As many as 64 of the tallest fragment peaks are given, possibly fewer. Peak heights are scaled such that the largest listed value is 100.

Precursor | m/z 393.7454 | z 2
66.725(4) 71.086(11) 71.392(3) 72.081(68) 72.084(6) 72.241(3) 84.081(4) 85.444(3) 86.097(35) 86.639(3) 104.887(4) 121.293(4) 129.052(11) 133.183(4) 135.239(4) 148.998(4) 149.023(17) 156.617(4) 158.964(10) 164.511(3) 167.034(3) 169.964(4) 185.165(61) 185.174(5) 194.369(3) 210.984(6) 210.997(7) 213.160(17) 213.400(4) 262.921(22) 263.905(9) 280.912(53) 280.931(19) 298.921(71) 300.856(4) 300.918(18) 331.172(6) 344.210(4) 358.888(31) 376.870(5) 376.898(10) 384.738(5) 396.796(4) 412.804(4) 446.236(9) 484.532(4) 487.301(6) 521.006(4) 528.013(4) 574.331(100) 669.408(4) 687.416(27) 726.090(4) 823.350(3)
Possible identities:
1. VLSSRPK 0.85
Formula: C34H63N11O10 | Error: +0.4 ppm | Intensity explained: 45% | Cleavages seen: 3 of 6 | Taxon: Nitrososphaera viennensis | Measured neutral mass: 785.476 Da
Peaks accounted for:
66.725(4)(?) 71.086(11)(?) 71.392(3)(?) 72.081(68)(Imm-V) 72.084(6)(?) 72.241(3)(?) 84.081(4)(Imm-K-NH3) 85.444(3)(?) 86.097(35)(Imm-L/I) 86.639(3)(?) 104.887(4)(?) 121.293(4)(?) 129.052(11)(?) 133.183(4)(?) 135.239(4)(?) 148.998(4)(?) 149.023(17)(?) 156.617(4)(?) 158.964(10)(?) 164.511(3)(?) 167.034(3)(?) 169.964(4)(?) 185.165(61)(a(2)) 185.174(5)(?) 194.369(3)(?) 210.984(6)(?) 210.997(7)(?) 213.160(17)(b(2)) 213.400(4)(?) 262.921(22)(?) 263.905(9)(?) 280.912(53)(?) 280.931(19)(?) 298.921(71)(?) 300.856(4)(?) 300.918(18)(?) 331.172(6)(int(SSR)) 344.210(4)(y(6)++) 358.888(31)(?) 376.870(5)(?) 376.898(10)(?) 384.738(5)(precursor-H2O++) 396.796(4)(?) 412.804(4)(?) 446.236(9)(?) 484.532(4)(?) 487.301(6)(y(4)) 521.006(4)(?) 528.013(4)(?) 574.331(100)(y(5)) 669.408(4)(y(6)-H2O) 687.416(27)(y(6)) 726.090(4)(?) 823.350(3)(?)

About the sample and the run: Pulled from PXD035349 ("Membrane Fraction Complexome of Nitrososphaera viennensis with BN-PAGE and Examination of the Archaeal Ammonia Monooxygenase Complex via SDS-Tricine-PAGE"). The sample comes from Nitrososphaera viennensis EN76. Membrane fractions were isolated by ultracentrifugation, solubilised with DDM and separated by 3-12% BN-PAGE or 15% SDS-Tricine-PAGE. Gel bands were reduced, alkylated and digested with trypsin, chymotrypsin or GluC, then desalted on C18 StageTips. Analysis by nanoLC-MS/MS on a Q Exactive HF-X with HCD. Experimental condition: strain: EN76; material: membrane fraction; medium: freshwater medium with ammonium chloride and pyruvate; setting: continuous bioreactor culture; extract: n-dodecyl-beta-D-maltoside solubilised membrane proteins, gel bands. Digest: trypsin. These are deconvoluted peaks, so an ion of higher charge, the precursor included, can appear at its 1+ m/z.